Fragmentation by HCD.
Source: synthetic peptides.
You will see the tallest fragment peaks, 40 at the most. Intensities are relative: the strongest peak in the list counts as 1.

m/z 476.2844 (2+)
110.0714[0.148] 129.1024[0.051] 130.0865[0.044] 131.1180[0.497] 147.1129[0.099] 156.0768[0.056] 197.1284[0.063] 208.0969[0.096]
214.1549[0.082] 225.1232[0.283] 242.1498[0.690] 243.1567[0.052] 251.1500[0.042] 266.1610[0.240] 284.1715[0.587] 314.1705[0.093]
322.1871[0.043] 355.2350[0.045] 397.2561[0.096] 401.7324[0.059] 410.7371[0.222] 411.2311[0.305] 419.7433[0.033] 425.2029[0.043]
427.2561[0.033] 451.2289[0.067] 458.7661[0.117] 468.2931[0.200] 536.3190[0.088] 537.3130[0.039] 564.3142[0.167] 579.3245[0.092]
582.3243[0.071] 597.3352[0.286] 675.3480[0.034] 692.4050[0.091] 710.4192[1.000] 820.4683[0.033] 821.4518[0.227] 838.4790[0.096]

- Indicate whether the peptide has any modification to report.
  No, there is none to report.

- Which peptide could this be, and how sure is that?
  LQLEAIHK - secure, 99%

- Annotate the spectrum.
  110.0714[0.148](immonium H) 129.1024[0.051](y1-H2O) 130.0865[0.044](y1-NH3) 131.1180[0.497](unassigned) 147.1129[0.099](y1) 156.0768[0.056](unassigned) 197.1284[0.063](unassigned) 208.0969[0.096](unassigned)
214.1549[0.082](a2) 225.1232[0.283](b2-NH3) 242.1498[0.690](b2) 243.1567[0.052](unassigned) 251.1500[0.042](int IH) 266.1610[0.240](y2-H2O) 284.1715[0.587](y2) 314.1705[0.093](int LEA)
322.1871[0.043](int AIH) 355.2350[0.045](b3) 397.2561[0.096](y3) 401.7324[0.059](unassigned) 410.7371[0.222](y7-H2O 2+) 411.2311[0.305](y7-NH3 2+) 419.7433[0.033](y7 2+) 425.2029[0.043](unassigned)
427.2561[0.033](int LEAI) 451.2289[0.067](int EAIH) 458.7661[0.117](unassigned) 468.2931[0.200](y4) 536.3190[0.088](unassigned) 537.3130[0.039](unassigned) 564.3142[0.167](unassigned) 579.3245[0.092](y5-H2O)
582.3243[0.071](unassigned) 597.3352[0.286](y5) 675.3480[0.034](unassigned) 692.4050[0.091](y6-H2O) 710.4192[1.000](y6) 820.4683[0.033](y7-H2O) 821.4518[0.227](y7-NH3) 838.4790[0.096](y7)

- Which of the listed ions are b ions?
  b2 and b3.